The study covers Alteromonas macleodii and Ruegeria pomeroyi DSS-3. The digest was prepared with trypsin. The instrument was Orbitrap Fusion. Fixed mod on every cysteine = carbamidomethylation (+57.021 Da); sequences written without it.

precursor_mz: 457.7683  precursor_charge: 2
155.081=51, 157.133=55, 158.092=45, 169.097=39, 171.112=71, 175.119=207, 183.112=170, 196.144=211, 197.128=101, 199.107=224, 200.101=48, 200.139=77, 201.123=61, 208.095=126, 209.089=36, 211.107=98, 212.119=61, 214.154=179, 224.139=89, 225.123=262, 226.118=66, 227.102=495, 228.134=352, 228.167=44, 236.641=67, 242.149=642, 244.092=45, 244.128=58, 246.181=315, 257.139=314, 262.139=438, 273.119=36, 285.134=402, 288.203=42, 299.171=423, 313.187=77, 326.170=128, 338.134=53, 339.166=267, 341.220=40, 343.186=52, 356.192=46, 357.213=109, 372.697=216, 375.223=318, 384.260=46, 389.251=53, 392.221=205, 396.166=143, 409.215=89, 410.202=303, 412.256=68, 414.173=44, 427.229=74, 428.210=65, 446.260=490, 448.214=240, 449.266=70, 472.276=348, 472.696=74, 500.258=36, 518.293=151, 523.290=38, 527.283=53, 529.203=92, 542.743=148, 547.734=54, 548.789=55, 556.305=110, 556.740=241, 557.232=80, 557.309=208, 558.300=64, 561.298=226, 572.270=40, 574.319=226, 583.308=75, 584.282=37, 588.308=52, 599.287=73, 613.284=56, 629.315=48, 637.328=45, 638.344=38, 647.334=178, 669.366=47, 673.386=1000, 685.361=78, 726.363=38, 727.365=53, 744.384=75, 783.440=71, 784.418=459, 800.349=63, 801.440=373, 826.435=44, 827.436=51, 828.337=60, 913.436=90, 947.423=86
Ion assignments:
| m/z | ion |
|---|---|
| 214.15 | a2 |
| 224.14 | b2-H2O |
| 225.12 | b2-NH3 |
| 242.15 | b2 |
| 244.13 | y2-H2O |
| 262.14 | y2 |
| 299.17 | VQA internal |
| 313.19 | QAL internal |
| 341.22 | b3 |
| 356.19 | QVQ internal |
| 357.21 | y3-H2O |
| 375.22 | y3 |
| 392.22 | y7-H2O++ |
| 412.26 | VQAL internal |
| 427.23 | QVQA internal |
| 428.21 | QALD internal |
| 446.26 | y4 |
| 523.29 | b5-NH3 |
| 556.31 | y5-H2O |
| 574.32 | y5 |
| 673.39 | y6 |
| 783.44 | y7-H2O |
| 784.42 | y7-NH3 |
| 801.44 | y7 |
Sequences that fit: {"IQVQALDK": "99%"}
Theoretical neutral mass: 913.5233 Da
Precursor mass error: -1.3 ppm
Matched intensity: 40%
Backbone bonds with an ion: 6 of 7
Source protein: 3-isopropylmalate dehydratase large subunit (leuC, Q5LX06)
Residues: 84-91
Taxon: Ruegeria pomeroyi
Residues whose order the peaks leave open: D7-K8
Likely co-fragmented peptide: LGPEEITR, 2+, precursor 457.75. Ions: b2 171.11, y1 175.12, y3 389.25, y4 518.29, y5 647.33, y6 744.38